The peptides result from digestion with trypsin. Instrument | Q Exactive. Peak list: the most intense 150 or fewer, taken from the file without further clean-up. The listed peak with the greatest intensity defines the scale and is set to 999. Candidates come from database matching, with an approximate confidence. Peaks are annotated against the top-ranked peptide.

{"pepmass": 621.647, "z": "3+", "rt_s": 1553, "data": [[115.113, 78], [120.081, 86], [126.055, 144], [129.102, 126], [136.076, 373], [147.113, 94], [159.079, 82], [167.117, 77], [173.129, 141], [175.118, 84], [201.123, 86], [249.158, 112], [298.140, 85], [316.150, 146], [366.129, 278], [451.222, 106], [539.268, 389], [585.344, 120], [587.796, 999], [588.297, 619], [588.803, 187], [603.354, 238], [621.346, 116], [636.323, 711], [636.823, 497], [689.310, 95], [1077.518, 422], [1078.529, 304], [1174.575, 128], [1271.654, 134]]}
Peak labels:
mz,ion
175.118,y1 +R
689.310,y6
1077.518,y9 +PYK
539.268,y9 2+
1174.575,y10 +P
587.796,y10 2+
1271.654,y11 +P
636.323,y11 2+
201.123,b2 +LS
316.150,b3 +D
298.140,b3-H2O
173.129,a2
366.129,internal-SDY
136.076,Imm-Y
588.297,y10 2+ isotope
588.803,y10 2+ 2nd isotope
636.823,y11 2+ isotope
1078.529,y9 isotope
Peptide: LSDYIPPPYKNEEAAR (90%)
Modifications: none
Formula: C84H127N21O27
Explained intensity: 80%
Precursor neutral mass: 1861.919 Da